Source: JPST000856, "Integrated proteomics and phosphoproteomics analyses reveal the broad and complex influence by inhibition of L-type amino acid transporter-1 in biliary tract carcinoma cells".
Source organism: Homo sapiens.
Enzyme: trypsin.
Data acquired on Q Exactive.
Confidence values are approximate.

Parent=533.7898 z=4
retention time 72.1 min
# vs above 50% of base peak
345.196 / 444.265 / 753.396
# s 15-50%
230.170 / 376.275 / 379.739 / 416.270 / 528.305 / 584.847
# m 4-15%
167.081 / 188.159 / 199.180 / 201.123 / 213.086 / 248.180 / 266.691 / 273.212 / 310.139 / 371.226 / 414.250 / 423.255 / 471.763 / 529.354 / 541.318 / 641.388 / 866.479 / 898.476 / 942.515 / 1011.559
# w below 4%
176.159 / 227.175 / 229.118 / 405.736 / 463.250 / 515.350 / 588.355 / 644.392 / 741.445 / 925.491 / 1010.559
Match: (tmt)-DVPPDILLDS(ph)PERK(tmt) (confidence 99%)
Mods: a TMT 6/10/11-plex tag on the N-terminus, phosphorylation on S10 and a TMT 6/10/11-plex tag on K14
Formula: C86[13C]8H157N20[15N]2O31P
Monoisotopic mass: 2131.1332 Da
Matched intensity: 88%
Backbone bonds with an ion: 8 of 13
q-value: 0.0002
Protein match: Nipped-B-like protein (NIPBL, Q6KC79)
Location: 309-322
Species: Homo sapiens
What each peak is:
199.180 → int. IL-CO
201.123 → int. DI-CO
213.086 → int. PD
227.175 → int. IL
229.118 → int. DI
230.170 → cleaved tag
266.691 → y2++
310.139 → int. PPD
345.196 → b1
371.226 → y4-NH3++
376.275 → y1
379.739 → y4++
414.250 → y5-H3PO4++
416.270 → a2
444.265 → b2
471.763 → y6-H3PO4++
515.350 → y2-NH3
528.305 → y7-H3PO4++
541.318 → b3
584.847 → y8-H3PO4++
641.388 → y9-H3PO4++
644.392 → y3-NH3
741.445 → y4-NH3
753.396 → b5
866.479 → b6
942.515 → y6-H3PO4